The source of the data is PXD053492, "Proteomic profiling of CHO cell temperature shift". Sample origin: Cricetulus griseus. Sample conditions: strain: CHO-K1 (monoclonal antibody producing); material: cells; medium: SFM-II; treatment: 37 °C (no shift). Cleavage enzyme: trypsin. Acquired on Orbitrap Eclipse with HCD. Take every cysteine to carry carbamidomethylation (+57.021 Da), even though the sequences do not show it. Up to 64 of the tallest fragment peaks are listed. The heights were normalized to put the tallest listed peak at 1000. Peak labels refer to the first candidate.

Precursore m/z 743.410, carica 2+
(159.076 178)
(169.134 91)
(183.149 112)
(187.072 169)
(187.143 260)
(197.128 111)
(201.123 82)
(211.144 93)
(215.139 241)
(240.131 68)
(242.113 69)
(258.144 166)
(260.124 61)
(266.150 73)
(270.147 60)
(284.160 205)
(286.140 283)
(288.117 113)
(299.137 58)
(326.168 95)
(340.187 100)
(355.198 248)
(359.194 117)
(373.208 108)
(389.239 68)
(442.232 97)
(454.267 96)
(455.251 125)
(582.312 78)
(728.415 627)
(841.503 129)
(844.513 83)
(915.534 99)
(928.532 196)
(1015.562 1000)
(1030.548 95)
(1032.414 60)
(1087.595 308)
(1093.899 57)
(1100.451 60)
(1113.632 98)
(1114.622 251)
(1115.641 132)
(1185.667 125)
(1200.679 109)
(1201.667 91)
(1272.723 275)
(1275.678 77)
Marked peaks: 159.076 (a2) | 187.072 (b2) | 258.144 (a3) | 286.140 (b3) | 844.513 (y7) | 1087.595 (y10) | 1200.679 (y11)
Ranked matches: {"GEVLGDALQLETLK": "90%"}
Modified residues: none
Molecular formula: C65H112N16O23
Explained intensity: 17%
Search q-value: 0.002
Neutral mass: 1484.805 Da